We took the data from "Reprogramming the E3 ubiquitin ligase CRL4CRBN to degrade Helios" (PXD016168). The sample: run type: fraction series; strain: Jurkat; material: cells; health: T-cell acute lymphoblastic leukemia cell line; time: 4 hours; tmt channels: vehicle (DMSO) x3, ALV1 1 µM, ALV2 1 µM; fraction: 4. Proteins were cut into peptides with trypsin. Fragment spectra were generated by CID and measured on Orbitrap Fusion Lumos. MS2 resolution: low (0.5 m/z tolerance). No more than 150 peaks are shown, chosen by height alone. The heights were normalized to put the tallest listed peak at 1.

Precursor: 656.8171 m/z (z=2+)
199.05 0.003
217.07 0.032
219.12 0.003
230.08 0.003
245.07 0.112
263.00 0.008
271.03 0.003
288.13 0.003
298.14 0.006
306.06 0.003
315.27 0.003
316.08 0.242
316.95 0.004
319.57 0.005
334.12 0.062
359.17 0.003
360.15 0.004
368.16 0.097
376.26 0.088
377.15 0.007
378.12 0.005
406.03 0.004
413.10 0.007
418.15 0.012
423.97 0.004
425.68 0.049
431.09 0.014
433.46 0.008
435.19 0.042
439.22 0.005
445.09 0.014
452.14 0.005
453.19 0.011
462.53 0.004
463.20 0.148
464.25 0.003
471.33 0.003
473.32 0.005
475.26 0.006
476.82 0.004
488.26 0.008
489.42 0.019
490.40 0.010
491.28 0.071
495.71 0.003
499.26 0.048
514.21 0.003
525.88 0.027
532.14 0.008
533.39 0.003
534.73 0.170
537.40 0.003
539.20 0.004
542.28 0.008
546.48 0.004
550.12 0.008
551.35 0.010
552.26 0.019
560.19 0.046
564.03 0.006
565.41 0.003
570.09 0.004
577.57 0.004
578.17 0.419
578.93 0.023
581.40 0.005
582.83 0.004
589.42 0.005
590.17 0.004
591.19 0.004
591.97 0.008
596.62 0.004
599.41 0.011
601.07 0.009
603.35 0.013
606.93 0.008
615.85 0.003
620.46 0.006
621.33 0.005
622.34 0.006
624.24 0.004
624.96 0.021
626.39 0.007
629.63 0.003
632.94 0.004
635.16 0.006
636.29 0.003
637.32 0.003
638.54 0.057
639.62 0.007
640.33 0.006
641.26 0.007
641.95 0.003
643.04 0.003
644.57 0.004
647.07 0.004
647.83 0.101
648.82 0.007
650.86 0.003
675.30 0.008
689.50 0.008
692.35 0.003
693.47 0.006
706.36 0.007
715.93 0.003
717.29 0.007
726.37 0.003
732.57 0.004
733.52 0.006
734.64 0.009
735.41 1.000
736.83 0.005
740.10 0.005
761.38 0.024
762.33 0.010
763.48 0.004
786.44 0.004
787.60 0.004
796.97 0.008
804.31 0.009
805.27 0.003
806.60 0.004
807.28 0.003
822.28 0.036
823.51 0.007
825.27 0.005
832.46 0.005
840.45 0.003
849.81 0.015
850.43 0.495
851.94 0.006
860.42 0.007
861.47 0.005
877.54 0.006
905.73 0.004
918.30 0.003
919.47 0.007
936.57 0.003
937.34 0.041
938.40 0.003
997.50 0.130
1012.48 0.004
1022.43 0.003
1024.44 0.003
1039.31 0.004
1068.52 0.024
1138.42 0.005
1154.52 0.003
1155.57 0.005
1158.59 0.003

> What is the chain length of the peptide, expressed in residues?
Length: 9 residues.

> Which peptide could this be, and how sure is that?
DEAFDPFDK(tmt)
ID confidence: near certain

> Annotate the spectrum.
217.07 -> a2, 245.07 -> b2, 316.08 -> b3, 368.16 -> y4++, 376.26 -> y1, 377.15 -> y1 isotope, 425.68 -> y5++, 435.19 -> a4, 463.20 -> b4, 464.25 -> b4 isotope, 491.28 -> y2, 499.26 -> y6++, 525.88 -> y7-H2O++, 534.73 -> y7++, 560.19 -> b5-H2O, 578.17 -> b5, 638.54 -> y3, 639.62 -> y3 isotope, 647.83 -> prec-H2O++, 735.41 -> y4, 822.28 -> b7, 850.43 -> y5, 937.34 -> b8, 938.40 -> b8 isotope, 997.50 -> y6, 1068.52 -> y7

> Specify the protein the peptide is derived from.
1-phosphatidylinositol 4,5-bisphosphate phosphodiesterase gamma-1 (PLCG1, P19174), residues 1071 to 1079.

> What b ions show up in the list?
b2, b3, b4, b5, b7 and b8.

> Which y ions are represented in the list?
y1, y2, y3, y4, y5, y6 and y7.